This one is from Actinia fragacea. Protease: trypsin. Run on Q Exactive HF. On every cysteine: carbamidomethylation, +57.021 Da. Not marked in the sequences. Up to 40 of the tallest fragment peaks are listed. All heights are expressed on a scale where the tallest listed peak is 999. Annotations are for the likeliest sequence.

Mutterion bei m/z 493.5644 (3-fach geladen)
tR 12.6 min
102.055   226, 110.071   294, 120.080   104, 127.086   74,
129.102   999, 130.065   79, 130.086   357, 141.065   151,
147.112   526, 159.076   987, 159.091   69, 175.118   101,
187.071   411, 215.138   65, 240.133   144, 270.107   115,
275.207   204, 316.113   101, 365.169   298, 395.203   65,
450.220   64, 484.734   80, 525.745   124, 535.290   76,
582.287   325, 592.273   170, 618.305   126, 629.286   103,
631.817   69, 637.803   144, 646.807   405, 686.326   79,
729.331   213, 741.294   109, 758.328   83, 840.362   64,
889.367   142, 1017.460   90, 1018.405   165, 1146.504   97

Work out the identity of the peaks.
{"147.112": "y1", "275.207": "y2", "535.290": "y4", "525.745": "y8++", "582.287": "y9++", "646.807": "y10++", "187.071": "b2", "316.113": "b3", "129.102": "y1-H2O", "130.086": "y1-NH3", "637.803": "y10-H2O++", "159.076": "a2", "102.055": "Imm-E"}

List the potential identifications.
DAEIERDDMEKK, high, 99%

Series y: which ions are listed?
y1, y2, y4, y8, y9 and y10.

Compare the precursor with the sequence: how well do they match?
The calculated m/z equals 493.5646; accordingly, the error equals -0.3 ppm.